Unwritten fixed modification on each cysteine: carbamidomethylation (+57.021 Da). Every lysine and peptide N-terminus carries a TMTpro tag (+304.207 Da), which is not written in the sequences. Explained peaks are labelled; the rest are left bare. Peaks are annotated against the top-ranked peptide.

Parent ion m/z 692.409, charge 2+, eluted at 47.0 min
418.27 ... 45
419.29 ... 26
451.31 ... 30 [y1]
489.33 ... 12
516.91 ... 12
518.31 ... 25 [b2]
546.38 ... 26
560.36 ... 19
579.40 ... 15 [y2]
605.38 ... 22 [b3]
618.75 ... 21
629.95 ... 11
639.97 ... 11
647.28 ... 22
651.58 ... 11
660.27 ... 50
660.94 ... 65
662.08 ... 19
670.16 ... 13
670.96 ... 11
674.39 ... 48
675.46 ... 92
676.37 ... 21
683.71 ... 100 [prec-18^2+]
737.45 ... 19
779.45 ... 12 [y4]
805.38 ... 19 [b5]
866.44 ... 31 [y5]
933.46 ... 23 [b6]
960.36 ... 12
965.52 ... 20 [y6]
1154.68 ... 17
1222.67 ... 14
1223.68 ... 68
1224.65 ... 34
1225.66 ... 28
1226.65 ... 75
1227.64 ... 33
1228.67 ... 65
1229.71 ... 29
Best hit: NVSAEQK
How sure: 99%
Mods: only the fixed ones; Theoretical neutral mass: 1382.8015 Da; Intensity explained: 24%; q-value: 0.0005; Protein's organism: Homo sapiens; Neutral mass: 1382.803 Da

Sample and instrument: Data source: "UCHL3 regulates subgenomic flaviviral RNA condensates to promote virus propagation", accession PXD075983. Sampled organism(s): Homo sapiens. Recorded for this sample: strain: HEK293; material: streptavidin pulldown of cell lysate; extract: biotinylated proteins (BASU proximity labelling, streptavidin enrichment); mixed conditions: ZIKV sfRNA-BoxB or control RNA motif, Zika virus or mock infection. Cleaved with trypsin. MS2 spectra: CID, acquired on Q Exactive HF. MS2 resolution: low (0.5 m/z tolerance).